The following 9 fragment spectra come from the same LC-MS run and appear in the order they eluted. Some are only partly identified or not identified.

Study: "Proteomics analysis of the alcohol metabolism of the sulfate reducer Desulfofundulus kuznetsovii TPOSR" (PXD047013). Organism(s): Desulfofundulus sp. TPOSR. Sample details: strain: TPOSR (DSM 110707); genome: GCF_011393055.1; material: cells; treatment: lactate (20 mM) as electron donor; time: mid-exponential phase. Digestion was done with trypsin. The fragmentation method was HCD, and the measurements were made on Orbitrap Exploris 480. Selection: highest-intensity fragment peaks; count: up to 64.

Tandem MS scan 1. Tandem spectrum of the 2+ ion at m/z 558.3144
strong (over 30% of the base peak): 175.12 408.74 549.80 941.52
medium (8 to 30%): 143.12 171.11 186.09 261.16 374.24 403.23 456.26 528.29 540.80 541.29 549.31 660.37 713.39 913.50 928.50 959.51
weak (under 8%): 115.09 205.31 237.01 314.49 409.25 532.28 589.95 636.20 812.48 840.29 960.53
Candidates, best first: no peptide assigned

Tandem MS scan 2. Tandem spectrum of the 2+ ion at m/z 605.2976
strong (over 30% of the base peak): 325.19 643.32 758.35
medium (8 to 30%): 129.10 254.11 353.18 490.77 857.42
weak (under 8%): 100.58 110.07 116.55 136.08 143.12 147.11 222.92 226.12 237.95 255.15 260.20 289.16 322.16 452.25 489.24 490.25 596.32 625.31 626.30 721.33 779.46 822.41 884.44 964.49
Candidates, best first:
* (pyro)-EAAVVDPGAEGGR	0.75
Labelled peaks:
a3	226.12
b3	254.11
y3	289.16
y7^2	322.16
a4	325.19
b4	353.18
b5	452.25
y5	489.24
y7-H2O	625.31
y7-NH3	626.30
y7	643.32
y8	758.35
y9	857.42

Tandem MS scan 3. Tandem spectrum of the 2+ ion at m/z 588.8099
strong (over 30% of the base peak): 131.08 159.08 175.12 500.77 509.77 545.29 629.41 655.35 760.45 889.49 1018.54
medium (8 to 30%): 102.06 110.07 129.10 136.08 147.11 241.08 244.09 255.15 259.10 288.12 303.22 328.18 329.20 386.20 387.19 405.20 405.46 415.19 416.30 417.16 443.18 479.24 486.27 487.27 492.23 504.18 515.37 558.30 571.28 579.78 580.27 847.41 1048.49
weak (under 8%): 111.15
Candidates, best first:
* SAEEMNVIRK	0.99
Monoisotopic mass: 1175.5969 Da | From protein: Phosphoribosylaminoimidazole-succinocarboxamide synthase (purC, A0A1M6IVI9) | Termini: one end was not made by the enzyme | Order taken from the database: none
Labelled peaks:
imm E	102.06
y1-H2O	129.10
a2	131.08
y1	147.11
b2	159.08
int. EE-H2O	241.08
int. EE	259.10
b3	288.12
y2	303.22
y3	416.30
b4	417.16
y8-H2O^2	500.77
int. EEMN	504.18
y8^2	509.77
y4	515.37
y9^2	545.29
y5	629.41
y6	760.45
y7	889.49
y8	1018.54

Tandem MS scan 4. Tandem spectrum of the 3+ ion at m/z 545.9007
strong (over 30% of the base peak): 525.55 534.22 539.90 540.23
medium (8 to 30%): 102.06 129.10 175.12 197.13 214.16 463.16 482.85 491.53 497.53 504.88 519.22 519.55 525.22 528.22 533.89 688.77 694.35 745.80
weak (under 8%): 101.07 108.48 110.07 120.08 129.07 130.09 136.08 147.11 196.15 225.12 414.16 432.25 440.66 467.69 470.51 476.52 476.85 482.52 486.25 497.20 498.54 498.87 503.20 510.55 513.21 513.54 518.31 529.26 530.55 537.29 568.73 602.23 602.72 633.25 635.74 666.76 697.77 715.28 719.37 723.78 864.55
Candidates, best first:
* QIEETTSDFDREK with a calcium ion in place of two protons (+37.947 Da); the site is not settled	0.75
Labelled peaks:
a1	101.07
imm E	102.06
imm F	120.08
y1-H2O	129.10
y1-NH3	130.09
y1	147.11
a2	214.16
b2-NH3	225.12
y3	432.25
y7^2	467.69
p-H2O^3	539.90
p-NH3^3	540.23
y9^2	568.73
y10^2	633.25
y11-H2O^2	688.77
y5	694.35
y11^2	697.77
y12-NH3^2	745.80

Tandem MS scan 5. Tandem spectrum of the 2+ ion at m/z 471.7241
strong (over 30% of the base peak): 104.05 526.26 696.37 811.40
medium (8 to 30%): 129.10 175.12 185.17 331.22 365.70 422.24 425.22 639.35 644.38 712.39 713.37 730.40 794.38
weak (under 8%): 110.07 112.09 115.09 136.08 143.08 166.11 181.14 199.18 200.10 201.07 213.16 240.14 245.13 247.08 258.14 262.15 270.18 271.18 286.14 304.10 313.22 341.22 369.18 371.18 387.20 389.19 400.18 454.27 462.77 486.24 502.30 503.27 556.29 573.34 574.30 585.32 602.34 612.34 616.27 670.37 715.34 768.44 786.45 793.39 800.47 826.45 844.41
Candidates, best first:
* MN(deam)GITYSR	0.99
Monoisotopic mass: 941.4277 Da | Order taken from the database: none
Labelled peaks:
imm M	104.05
imm R-NH3	112.09
imm Y	136.08
y1	175.12
y2-NH3	245.13
b2	247.08
y2	262.15
int. N(deam)GI	286.14
b3	304.10
y3	425.22
y4	526.26
y5	639.35
y6	696.37
y7-H2O	793.39
y7-NH3	794.38
y7	811.40

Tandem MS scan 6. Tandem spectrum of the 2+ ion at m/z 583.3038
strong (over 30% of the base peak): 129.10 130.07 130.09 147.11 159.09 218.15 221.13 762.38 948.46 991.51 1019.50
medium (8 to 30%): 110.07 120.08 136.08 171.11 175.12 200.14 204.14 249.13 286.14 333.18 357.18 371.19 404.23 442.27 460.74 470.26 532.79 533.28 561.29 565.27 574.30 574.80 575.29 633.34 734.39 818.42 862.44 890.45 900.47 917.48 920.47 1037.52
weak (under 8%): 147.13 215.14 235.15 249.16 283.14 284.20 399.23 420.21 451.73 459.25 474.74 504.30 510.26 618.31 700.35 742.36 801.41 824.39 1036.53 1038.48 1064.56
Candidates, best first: unassigned

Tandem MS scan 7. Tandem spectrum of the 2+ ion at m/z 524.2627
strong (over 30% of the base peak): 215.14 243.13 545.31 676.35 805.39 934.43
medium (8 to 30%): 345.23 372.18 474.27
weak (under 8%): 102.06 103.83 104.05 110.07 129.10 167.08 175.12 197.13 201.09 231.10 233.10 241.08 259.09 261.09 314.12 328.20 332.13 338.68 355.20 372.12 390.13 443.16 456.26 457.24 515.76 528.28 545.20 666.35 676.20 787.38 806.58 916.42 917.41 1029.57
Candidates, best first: unknown

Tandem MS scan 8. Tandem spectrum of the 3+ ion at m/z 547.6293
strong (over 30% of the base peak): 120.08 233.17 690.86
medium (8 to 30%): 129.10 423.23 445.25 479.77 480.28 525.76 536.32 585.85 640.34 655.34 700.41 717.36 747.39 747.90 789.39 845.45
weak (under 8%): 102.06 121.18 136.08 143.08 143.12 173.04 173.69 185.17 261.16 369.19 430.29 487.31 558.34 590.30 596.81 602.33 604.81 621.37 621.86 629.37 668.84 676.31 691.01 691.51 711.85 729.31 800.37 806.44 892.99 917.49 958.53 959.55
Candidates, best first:
* FITSEEVIAALQARA and a sodium ion in place of a proton (+21.982 Da), position not fixed by the fragments	0.90
From protein: DNA-binding transcriptional regulator, LysR family (SAMN02745219_01473, A0A1M6FHP0)
Labelled peaks:
imm E	102.06
imm F	120.08
int. AA	143.08
a2	233.17
b2	261.16
y4	445.25
y5	558.34
y11^2	596.81
y6	629.37
y12^2	640.34
y13^2	690.86
y7	700.41
b6	729.31
y14^2	747.39
y14^2 isotope	747.90

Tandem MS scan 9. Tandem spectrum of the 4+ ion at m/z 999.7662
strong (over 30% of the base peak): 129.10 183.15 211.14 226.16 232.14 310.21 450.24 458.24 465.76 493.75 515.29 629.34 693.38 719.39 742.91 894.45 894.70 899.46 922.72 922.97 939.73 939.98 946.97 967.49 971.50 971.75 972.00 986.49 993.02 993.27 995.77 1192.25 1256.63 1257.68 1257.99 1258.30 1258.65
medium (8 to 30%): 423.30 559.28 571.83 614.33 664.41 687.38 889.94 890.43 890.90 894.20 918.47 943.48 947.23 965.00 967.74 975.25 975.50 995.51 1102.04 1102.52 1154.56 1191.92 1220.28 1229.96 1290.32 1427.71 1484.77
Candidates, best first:
* YSGGVLPQPGSVEGVDRELIELAEQTPAAVEELIDRR with an M+3 precursor	0.25
* YSGGVLPQPGSVEGVDRELIELAEQ(deam)TPAAVEELIDRR with an M+2 precursor	0.15
* YSGGVLPQ(deam)PGSVEGVDRELIELAEQTPAAVEELIDRR with an M+2 precursor	0.15
Labelled peaks (first sequence):
y7^2	465.76
y8^2	515.29
b6-H2O	559.28
b9	899.46
b15	1427.71